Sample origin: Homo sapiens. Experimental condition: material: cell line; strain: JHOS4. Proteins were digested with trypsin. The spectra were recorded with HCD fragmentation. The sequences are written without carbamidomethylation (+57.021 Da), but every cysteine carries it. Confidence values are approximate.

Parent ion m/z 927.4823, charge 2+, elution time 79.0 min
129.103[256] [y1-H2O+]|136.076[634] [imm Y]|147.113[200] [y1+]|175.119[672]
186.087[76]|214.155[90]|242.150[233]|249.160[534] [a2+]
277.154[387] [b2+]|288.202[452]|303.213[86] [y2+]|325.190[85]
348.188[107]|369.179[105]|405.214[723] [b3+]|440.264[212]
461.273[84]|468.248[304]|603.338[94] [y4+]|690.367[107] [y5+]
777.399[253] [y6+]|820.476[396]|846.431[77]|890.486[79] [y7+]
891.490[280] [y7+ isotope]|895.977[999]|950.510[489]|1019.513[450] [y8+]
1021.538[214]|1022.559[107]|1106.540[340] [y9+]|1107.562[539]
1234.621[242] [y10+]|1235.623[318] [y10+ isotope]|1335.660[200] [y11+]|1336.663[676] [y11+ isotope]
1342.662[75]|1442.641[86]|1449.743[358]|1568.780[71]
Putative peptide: YLQLTQSELSSYHRK at M+1
P(correct): 90%
Could also be: none
Modified residues: none
Formula: C82H129N23O26
Matched intensity: 50%
Taxon: Homo sapiens
Precursor neutral mass: 1852.950 Da (M+1 peak)
Order not shown by the fragments: Y1-L2, Y12-H13